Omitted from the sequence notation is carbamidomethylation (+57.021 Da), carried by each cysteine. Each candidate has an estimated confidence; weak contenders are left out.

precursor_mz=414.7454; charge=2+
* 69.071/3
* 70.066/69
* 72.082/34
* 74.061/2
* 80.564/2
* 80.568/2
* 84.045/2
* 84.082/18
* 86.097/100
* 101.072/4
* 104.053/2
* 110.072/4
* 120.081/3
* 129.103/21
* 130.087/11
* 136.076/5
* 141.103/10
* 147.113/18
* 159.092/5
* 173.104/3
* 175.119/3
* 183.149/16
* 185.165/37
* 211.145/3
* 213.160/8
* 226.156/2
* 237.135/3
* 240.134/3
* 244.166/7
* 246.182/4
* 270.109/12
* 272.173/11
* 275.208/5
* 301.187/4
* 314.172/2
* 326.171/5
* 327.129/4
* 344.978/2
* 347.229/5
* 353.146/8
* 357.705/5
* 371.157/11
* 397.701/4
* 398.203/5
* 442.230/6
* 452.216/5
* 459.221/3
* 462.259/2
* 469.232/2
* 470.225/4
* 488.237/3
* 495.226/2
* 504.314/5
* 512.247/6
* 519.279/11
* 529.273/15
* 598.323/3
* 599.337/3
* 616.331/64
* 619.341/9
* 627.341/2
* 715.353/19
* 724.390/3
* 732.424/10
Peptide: IVPGDTVK, 99%
Chemical formula: C37H65N9O12
Monoisotopic mass: 827.4753 Da
Intensity explained: 65%
Bonds covered: 6 of 7
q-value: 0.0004
Observed mass: 827.476 Da
Peak identities:
| m/z | ion |
|---|---|
| 70.066 | P immonium |
| 72.082 | V immonium |
| 74.061 | T immonium |
| 84.082 | K-NH3 immonium |
| 86.097 | L/I immonium |
| 129.103 | y1-H2O |
| 130.087 | y1-NH3 |
| 147.113 | y1 |
| 185.165 | a2 |
| 213.160 | b2 |
| 246.182 | y2 |
| 270.109 | internal PGD |
| 347.229 | y3 |
| 371.157 | internal PGDT |
| 462.259 | y4 |
| 470.225 | internal PGDTV |
| 519.279 | y5 |
| 598.323 | y6-H2O |
| 616.331 | y6 |

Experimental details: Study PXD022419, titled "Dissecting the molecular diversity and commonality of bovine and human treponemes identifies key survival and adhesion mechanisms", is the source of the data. Experimental condition: organism: Treponema phagedenis; material: cell pellet. Protease for the digest: trypsin. Instrument | Q Exactive.